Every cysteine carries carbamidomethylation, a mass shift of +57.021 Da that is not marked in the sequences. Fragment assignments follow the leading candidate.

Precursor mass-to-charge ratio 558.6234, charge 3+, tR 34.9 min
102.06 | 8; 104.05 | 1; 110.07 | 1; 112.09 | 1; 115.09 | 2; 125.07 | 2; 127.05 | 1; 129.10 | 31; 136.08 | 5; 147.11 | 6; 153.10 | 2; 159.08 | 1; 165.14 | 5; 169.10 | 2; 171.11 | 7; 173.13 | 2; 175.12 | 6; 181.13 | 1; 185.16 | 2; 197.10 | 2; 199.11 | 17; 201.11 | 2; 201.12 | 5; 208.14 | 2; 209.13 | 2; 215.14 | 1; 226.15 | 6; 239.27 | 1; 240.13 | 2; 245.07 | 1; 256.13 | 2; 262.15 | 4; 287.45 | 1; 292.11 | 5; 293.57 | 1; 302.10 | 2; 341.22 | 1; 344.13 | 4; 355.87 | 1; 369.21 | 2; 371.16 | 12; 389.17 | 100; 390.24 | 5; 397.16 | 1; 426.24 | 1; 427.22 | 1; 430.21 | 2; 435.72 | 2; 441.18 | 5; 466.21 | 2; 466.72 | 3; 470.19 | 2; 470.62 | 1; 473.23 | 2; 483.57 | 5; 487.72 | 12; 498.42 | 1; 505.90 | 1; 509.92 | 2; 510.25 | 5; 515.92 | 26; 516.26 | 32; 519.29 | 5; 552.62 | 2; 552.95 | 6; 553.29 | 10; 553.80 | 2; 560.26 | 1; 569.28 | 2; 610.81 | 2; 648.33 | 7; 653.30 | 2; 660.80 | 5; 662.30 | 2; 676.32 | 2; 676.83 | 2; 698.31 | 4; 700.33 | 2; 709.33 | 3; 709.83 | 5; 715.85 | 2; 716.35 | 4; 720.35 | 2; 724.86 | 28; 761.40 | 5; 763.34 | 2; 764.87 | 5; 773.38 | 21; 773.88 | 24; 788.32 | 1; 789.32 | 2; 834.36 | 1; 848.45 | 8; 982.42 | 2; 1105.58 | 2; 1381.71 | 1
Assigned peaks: {"102.06": "immonium E", "104.05": "immonium M", "112.09": "immonium R-NH3", "129.10": "y(1)-H2O", "147.11": "y(1)", "153.10": "b(3)-H2O^2", "208.14": "b(2)-H2O", "209.13": "b(2)-NH3", "226.15": "b(2)", "344.13": "internal PMD", "390.24": "y(3)", "441.18": "internal PPMD", "483.57": "y(12)^3", "515.92": "y(13)^3", "516.26": "y(13)^3+i", "519.29": "y(4)", "552.62": "precursor-H2O^3", "552.95": "precursor-NH3^3", "553.29": "y(9)^2", "569.28": "b(5)", "610.81": "y(10)^2", "648.33": "y(5)", "698.31": "b(6)", "715.85": "y(12)-H2O^2", "716.35": "y(12)-NH3^2", "724.86": "y(12)^2", "761.40": "y(6)", "764.87": "y(13)-NH3^2", "773.38": "y(13)^2", "773.88": "y(13)^2+i", "848.45": "y(7)", "1105.58": "y(9)"}
Putative peptide: KPPMDEKSLEESRK
Posterior probability: 0.99
Mods: none
Elemental formula: C70H120N20O25S
Intensity explained: 50%
Backbone bonds with an ion: 11 of 13
Measured neutral mass: 1672.848 Da
Residues the ladder does not order: P3-M4, S12-R13

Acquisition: The analysed material came from Homo sapiens. Sample conditions: method: Q Exactive, LC-MS/MS. Proteins were digested with trypsin. Method used for fragmentation: HCD.